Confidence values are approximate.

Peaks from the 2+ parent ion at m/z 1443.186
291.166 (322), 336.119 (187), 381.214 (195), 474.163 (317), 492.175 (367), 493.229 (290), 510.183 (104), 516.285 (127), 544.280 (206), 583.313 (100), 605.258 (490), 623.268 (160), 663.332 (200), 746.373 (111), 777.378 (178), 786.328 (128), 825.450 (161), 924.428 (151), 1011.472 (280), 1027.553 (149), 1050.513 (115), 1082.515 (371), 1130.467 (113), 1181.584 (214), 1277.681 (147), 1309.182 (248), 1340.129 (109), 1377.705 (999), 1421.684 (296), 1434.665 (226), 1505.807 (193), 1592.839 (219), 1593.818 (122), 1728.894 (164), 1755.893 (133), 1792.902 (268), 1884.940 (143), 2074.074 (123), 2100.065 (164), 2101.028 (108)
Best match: [Carbamyl]-YESSLYSQEYSKPVVASFNGLSDGSK
Probability: 90%
Modified residues: carbamylation on the N-terminus
Chemical formula: C127H189N31O46
Calculated mass: 2884.3403 Da
Explained intensity: 64%
Cleavages seen: 17 of 25
Protein: Microtubule-associated protein 1B (Map1b, P15205)
Protein's organism: Rattus norvegicus
Measured neutral mass: 2884.357 Da
Residues whose order the peaks leave open: S7-Q8, P13-V14, S17-F18, G20-L21, S22-D23, G24-K26
Peak annotations:
y(3)+	291.166
b(2)+	336.119
b(4)-H2O+	492.175
y(5)+	493.229
b(4)+	510.183
b(5)-H2O+	605.258
b(5)+	623.268
y(7)+	663.332
y(8)+	777.378
b(6)+	786.328
y(10)+	1011.472
y(20)++	1050.513
y(11)+	1082.515
b(9)+	1130.467
y(12)+	1181.584
y(25)++	1340.129
y(14)+	1377.705
prec-NH3++	1434.665
y(15)+	1505.807
y(16)+	1592.839
y(17)+	1755.893
y(18)+	1884.940

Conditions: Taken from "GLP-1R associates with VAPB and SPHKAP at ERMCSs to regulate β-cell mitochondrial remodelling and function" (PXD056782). The biological source of the sample is Rattus norvegicus. Sample details: material: beta cell line (insulinoma cells); extract: anti-FLAG co-immunoprecipitate, on-bead tryptic digest. For digestion, trypsin was used. The peptide ions were fragmented by HCD; the mass spectrometer was Q Exactive.